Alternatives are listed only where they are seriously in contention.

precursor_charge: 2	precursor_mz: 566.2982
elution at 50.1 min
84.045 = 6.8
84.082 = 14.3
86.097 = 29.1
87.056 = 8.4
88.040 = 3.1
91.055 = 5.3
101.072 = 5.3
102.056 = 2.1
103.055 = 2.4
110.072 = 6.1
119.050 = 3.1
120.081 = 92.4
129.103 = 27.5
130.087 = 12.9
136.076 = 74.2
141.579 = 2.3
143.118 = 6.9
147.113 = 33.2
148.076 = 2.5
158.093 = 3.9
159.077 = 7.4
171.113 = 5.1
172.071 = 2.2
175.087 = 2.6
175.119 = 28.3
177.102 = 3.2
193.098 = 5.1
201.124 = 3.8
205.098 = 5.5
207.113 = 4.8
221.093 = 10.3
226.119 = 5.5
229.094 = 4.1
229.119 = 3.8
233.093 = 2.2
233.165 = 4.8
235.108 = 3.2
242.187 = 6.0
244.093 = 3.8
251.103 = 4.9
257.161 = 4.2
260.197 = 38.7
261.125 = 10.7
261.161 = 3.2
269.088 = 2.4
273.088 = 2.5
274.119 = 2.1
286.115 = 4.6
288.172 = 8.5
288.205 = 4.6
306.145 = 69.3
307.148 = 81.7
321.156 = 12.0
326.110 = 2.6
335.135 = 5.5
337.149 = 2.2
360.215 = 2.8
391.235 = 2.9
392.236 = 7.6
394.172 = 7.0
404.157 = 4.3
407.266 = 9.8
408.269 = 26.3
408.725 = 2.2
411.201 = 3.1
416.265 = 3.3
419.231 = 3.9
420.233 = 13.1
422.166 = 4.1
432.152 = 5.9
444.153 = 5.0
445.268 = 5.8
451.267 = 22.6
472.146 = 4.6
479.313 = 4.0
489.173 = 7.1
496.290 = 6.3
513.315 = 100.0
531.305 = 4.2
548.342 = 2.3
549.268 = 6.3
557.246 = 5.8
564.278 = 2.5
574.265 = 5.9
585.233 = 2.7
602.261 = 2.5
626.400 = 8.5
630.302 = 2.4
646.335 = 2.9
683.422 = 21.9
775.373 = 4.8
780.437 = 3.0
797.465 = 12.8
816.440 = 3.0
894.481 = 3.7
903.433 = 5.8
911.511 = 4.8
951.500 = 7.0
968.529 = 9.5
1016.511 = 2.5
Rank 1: YGNNGLPQLR
Est. probability: 99%
PTMs: none | Chemical formula: C49H78N16O15 | Calculated mass: 1130.5833 Da | Error: -1.2 ppm | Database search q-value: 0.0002 | Source protein: Outer membrane protein (PBR_0606, D8DZK0) | Location: 458-467 | Taxon: Segatella baroniae | Residues the ladder does not order: none
Assigned peaks: 175.119: y1, 288.205: y2, 416.265: y3, 513.315: y4, 626.400: y5, 683.422: y6, 797.465: y7, 911.511: y8, 968.529: y9, 221.093: b2, 335.135: b3, 158.093: y1-NH3, 496.290: y4-NH3, 780.437: y7-NH3, 894.481: y8-NH3, 951.500: y9-NH3, 432.152: b4-NH3, 489.173: b5-NH3, 602.261: b6-NH3, 193.098: a2, 286.115: GNN internal, 84.045: Q-NH3 immonium, 86.097: L/I immonium, 87.056: N immonium, 101.072: Q immonium, 136.076: Y immonium
Another precursor seems to contribute: FGSFDQLQEDNNKR [z=3] - 205.098: b2, 531.305: y4, 775.373: y6, 903.433: y7, 1016.511: y8

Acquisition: Sample organism: Segatella baroniae B14. The sample: strain: B14; material: cells; medium: M2-B. Peptides were produced with trypsin as the protease. Fragment spectra were generated by HCD and measured on Q Exactive HF.